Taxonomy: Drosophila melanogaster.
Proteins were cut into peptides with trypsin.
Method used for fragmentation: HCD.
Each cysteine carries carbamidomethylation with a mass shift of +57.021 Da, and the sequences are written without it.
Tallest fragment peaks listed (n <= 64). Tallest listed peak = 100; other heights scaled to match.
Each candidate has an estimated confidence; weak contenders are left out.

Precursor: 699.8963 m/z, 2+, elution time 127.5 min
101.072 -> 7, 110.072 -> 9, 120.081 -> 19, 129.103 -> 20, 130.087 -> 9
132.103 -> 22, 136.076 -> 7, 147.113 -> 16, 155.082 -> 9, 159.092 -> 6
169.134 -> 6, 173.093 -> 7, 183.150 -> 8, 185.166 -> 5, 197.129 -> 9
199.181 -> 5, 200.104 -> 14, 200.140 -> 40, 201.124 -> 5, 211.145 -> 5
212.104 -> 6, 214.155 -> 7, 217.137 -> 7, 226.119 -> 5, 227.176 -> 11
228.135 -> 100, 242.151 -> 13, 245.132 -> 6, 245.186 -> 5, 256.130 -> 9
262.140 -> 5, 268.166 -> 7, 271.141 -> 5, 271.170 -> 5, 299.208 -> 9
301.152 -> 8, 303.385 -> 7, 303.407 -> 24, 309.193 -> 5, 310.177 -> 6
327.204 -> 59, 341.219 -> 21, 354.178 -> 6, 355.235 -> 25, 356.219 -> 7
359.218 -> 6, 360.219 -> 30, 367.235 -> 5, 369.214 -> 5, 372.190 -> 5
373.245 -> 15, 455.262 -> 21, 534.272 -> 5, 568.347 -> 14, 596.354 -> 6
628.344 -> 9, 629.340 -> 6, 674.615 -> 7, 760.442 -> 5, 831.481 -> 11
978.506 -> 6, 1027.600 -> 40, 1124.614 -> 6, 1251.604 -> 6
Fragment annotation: {"y1 +K": 147.11, "y5": 534.27, "y7 +LL": 760.44, "y8 +A": 831.48, "y10 +PV": 1027.60, "b3 +GAA": 200.10, "b4 +A": 271.14, "b5 +T": 372.19, "y1-H2O": 129.10, "y1-NH3": 130.09, "y2-H2O": 200.14, "y2-NH3": 201.12, "b5-H2O": 354.18, "a2": 101.07}
Peptide matches:
* GAAATPVALLNAMAK: 99%
Elemental formula: C61H107N17O18S
Monoisotopic mass: 1397.7701 Da
Error: +5.7 ppm
Explained intensity: 23%
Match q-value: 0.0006
Species: Drosophila melanogaster
Neutral mass: 1397.778 Da
Order not fixed by the main ion series: G1-A3, P6-V7, N11-A14